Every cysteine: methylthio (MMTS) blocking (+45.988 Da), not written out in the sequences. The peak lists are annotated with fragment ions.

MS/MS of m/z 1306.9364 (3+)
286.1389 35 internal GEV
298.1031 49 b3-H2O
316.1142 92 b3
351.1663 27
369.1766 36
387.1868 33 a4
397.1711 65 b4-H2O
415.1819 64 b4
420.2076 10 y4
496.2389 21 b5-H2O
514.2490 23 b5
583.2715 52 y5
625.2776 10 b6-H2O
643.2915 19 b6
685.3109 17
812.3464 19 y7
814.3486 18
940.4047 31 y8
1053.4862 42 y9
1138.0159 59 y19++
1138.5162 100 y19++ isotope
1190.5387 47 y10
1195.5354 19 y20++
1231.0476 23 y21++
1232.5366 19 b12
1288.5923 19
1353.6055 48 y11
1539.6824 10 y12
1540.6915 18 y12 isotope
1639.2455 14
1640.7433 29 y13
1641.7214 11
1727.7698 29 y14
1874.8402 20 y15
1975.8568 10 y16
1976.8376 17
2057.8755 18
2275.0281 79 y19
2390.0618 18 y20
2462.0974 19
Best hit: EGEVVESGTQSELLADPTTTFSTWYHLQNDYSDAK, secure, 99%
Formula: C171H252N42O64; Precursor mass error: +3.0 ppm; Intensity explained: 85%; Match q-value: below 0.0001; Protein match: Alpha-factor-transporting ATPase (STE6, P12866); Location: 578-612; Protein's organism: Saccharomyces cerevisiae; Precursor neutral mass: 3917.787 Da

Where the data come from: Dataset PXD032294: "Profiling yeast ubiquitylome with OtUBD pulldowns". The sample was prepared from Saccharomyces cerevisiae. Recorded for this sample: material: whole cell lysate, affinity pulldown eluate; medium: YPD; time: mid-exponential phase. Enzyme used for proteolysis: trypsin. What were the spectra measured on? Q Exactive.